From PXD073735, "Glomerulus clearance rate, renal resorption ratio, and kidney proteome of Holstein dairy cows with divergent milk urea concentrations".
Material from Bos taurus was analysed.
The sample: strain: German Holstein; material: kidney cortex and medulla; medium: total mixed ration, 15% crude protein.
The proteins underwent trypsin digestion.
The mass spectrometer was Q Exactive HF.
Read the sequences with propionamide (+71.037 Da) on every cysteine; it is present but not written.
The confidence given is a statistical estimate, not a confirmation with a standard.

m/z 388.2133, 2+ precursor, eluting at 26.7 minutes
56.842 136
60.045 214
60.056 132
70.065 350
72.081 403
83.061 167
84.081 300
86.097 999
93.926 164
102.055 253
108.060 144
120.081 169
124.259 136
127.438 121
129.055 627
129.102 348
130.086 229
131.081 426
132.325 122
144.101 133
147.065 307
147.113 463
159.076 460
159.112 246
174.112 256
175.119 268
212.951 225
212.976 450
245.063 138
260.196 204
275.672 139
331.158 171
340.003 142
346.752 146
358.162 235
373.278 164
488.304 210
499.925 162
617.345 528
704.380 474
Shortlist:
1. ASEDLLK (confidence 0.99)
Bonds covered: 6 of 6 | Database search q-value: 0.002 | Measured neutral mass: 774.412 Da
Peak labels: 147.113 is y1 | 260.196 is y2 | 373.278 is y3 | 488.304 is y4 | 617.345 is y5 | 704.380 is y6 | 159.076 is b2 | 129.102 is y1-H2O | 130.086 is y1-NH3 | 131.081 is a2 | 60.045 is S immonium | 84.081 is K-NH3 immonium | 86.097 is L/I immonium | 102.055 is E immonium